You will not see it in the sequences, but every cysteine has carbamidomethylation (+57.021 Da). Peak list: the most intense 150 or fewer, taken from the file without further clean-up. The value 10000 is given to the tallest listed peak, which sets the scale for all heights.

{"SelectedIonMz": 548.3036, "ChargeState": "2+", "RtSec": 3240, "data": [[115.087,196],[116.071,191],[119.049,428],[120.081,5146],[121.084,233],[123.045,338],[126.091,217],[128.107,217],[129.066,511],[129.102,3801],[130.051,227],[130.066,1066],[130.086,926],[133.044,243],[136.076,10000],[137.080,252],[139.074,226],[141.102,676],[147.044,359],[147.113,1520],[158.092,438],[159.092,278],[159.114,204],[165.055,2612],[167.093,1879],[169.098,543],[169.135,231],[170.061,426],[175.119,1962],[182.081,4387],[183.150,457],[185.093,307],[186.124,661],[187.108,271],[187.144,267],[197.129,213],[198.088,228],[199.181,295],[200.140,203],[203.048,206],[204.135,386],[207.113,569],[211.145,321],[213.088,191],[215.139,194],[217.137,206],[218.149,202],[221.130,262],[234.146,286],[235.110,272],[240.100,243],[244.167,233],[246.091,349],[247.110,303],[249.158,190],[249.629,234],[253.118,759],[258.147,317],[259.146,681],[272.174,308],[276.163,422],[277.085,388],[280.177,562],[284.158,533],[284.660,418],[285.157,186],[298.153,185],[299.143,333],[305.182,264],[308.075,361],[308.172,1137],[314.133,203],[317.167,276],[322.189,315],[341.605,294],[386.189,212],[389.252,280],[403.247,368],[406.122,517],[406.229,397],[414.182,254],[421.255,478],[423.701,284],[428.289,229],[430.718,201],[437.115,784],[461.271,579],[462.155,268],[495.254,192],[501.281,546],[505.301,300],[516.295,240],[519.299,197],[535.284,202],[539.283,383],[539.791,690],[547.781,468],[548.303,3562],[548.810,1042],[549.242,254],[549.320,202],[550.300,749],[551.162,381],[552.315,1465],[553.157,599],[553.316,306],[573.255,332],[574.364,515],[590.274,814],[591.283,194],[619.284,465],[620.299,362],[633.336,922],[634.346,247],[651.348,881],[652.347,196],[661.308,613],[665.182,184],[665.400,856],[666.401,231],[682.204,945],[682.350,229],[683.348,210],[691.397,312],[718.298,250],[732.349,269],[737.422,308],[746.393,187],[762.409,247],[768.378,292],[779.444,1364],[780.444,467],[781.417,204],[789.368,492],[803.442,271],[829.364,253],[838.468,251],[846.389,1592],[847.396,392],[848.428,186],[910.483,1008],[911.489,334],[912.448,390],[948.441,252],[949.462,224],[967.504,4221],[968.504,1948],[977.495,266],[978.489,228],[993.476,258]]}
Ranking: {"KGMNIYLTR": 0.99}
Modified residues: none
Molecular formula: C48H82N14O13S
Error: +1.8 ppm
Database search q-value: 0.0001
Species: Bombyx mori
Neutral mass: 1094.593 Da
Ion assignments:
136.08 imm. Y
137.08 imm. Y isotope
158.09 y1-NH3
169.10 b2-NH3
175.12 y1
186.12 b2
317.17 b3
389.25 y3
414.18 b4-NH3
535.28 y4-NH3
539.79 prec-NH3++
548.30 prec++
548.81 prec++ isotope
552.32 y4
553.32 y4 isotope
665.40 y5
666.40 y5 isotope
762.41 y6-NH3
779.44 y6
780.44 y6 isotope
910.48 y7
911.49 y7 isotope
967.50 y8
968.50 y8 isotope
Likely co-fragmented peptide: QEFSVVTTGK, 2+, precursor 548.29. Ions: y1 147.11, y2 204.14, y3 305.18, y4 406.23, y5 505.30, b5 591.28, y7 691.40, y8 838.47, b9 949.46

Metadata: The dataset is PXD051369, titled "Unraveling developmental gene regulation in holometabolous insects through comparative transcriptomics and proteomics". Material from Bombyx mori was analysed. Sample conditions: material: whole animal; time: egg, freshly laid (white); stage: egg. Digestion of the proteins employed trypsin. The instrument in this experiment was Orbitrap Exploris 480; ions were fragmented by HCD.